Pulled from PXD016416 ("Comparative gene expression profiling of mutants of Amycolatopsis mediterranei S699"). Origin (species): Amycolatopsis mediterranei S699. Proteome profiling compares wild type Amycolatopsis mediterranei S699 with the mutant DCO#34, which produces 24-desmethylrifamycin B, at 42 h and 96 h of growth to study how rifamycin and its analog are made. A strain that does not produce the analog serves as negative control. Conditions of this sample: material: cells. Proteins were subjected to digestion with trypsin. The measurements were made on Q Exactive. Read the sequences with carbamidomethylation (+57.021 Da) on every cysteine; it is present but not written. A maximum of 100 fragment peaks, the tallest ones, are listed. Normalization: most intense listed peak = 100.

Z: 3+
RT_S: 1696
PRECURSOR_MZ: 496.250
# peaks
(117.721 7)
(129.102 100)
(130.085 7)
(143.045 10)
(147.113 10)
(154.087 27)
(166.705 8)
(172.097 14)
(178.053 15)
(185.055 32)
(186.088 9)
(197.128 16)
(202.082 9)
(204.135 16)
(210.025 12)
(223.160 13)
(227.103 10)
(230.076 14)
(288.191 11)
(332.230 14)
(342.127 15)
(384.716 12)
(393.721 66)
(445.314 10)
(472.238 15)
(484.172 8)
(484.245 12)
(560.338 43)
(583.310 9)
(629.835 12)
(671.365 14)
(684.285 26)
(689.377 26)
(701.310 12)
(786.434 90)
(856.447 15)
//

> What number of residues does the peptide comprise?
13 residues in total.

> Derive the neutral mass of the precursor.
Using (m/z − 1.00728) × 3, the mass is 1485.728 Da.

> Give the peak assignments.
129.102 (y1-H2O), 786.434 (y7), 393.721 (y7++), 560.338 (y5), 684.285 (b6-NH3), 689.377 (y6), 204.135 (y2), 472.238 (internal DDKL), 342.127 (internal PED), 332.230 (y3), 230.076 (b2), 223.160 (y4++), 384.716 (y7-H2O++), 701.310 (b6), 227.103 (internal PE), 147.113 (y1), 445.314 (y4), 202.082 (a2), 583.310 (internal PEDLK), 130.085 (y1-NH3)

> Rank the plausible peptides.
{"DNDDKLPEDLKGK": "confident, 99%"}

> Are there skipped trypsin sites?
2; cleavage was missed after K5 and K11.

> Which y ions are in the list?
y1, y2, y3, y4, y5, y6 and y7.

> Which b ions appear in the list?
b2 and b6.